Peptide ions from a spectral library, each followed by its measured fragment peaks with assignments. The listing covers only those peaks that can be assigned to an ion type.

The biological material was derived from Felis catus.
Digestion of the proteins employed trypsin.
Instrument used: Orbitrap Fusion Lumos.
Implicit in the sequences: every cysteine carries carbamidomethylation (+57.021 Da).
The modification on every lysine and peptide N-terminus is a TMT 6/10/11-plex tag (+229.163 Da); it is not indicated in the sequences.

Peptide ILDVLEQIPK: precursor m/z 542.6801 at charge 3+
101.071 3 Q immonium
102.055 4 E immonium
230.170 8 tag ion
237.168 15 y2++
240.098 6 EQ-H2O internal
243.134 3 LE internal
258.108 3 EQ internal
315.259 2 a1
343.254 3 b1
376.276 15 y1
456.338 3 b2
473.328 100 y2
571.365 31 b3
586.412 4 y3
642.439 2 a4
670.433 53 b4
697.444 2 y4-NH3
714.471 2 y4
755.521 2 a5
783.517 36 b5
843.509 1 y5
884.563 1 a6
912.559 22 b6
1012.621 3 a7
1040.616 21 b7
Confidence in the match: 99%

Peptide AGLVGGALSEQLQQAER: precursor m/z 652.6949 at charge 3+
101.071 4 Q immonium
102.055 3 E immonium
171.113 9 GL internal
173.129 4 LS-CO internal
175.119 21 y1
189.087 5 SE-CO internal
201.123 12 LS internal
217.082 10 SE internal
230.170 30 tag ion
242.150 6 QL internal
345.141 5 SEQ internal
358.229 6 b2
375.199 10 y3
427.727 4 y7-H2O++
443.317 7 a3
471.314 27 b3
486.235 4 y4-NH3
503.259 17 y4
570.382 16 b4
613.302 5 y5-H2O
614.295 4 y5-NH3
627.402 11 b5
631.317 31 y5
684.426 53 b6
727.379 4 y6-NH3
727.467 21 a7
744.401 30 y6
755.462 100 b7
840.555 5 a8
855.431 8 y7-NH3
868.543 20 b8
872.458 26 y7
937.567 4 b9-H2O
955.583 7 b9
1001.501 19 y8
1070.525 5 y9-H2O
1071.508 4 y9-NH3
1084.628 8 b10
1088.533 46 y9
1212.684 6 b11
Confidence in the match: 99%

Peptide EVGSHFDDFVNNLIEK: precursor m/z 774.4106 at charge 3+
110.071 20 H immonium
120.080 24 F immonium
230.170 40 tag ion
359.212 10 b1
361.194 10 b5-H2O++
370.201 14 b5++
376.275 45 y1
443.735 7 b6++
487.303 5 a3
501.247 25 b7++
505.317 37 y2
515.301 8 b3
549.754 7 b8-H2O++
558.761 100 b8++
574.339 5 a4
602.332 24 b4
618.402 26 y3
632.296 34 b9++
681.828 11 b10++
731.480 6 y4
738.849 9 b11++
739.394 9 b5
828.499 6 y5-NH3
845.524 9 y5
852.411 5 b13++
959.569 17 y6
1058.634 7 y7
1116.514 7 b8
Confidence in the match: 99%

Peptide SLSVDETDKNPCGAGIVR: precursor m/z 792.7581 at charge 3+
175.118 33 y1
230.170 70 tag ion
257.160 12 y2-NH3
274.187 5 y2
289.207 5 a1
317.201 32 b1
402.291 6 a2
430.286 15 b2
489.321 6 a3
515.330 6 y5
517.317 29 b3
572.353 9 y6
616.387 18 b4
650.870 100 y10++
708.386 8 y11++
717.395 17 b9++
731.412 58 b5
758.910 17 y12++
765.420 8 b10-H2O++
774.418 47 b10++
787.085 32 p-NH3+++
812.404 5 y8-NH3
814.427 7 b11-NH3++
814.925 8 b11-NH3++ isotope
823.428 59 y13++
829.433 66 y8
860.451 13 b6
880.941 10 y14++
902.962 6 b12++
926.445 7 y9-NH3
930.477 6 y15++
943.477 15 y9
961.501 6 b7
966.986 15 b14++
973.991 18 y16++
995.497 45 b15++
1030.529 28 y17++
1052.040 15 b16++
1076.528 46 b8
1101.569 13 b17++
1300.736 8 y10
Confidence in the match: 99%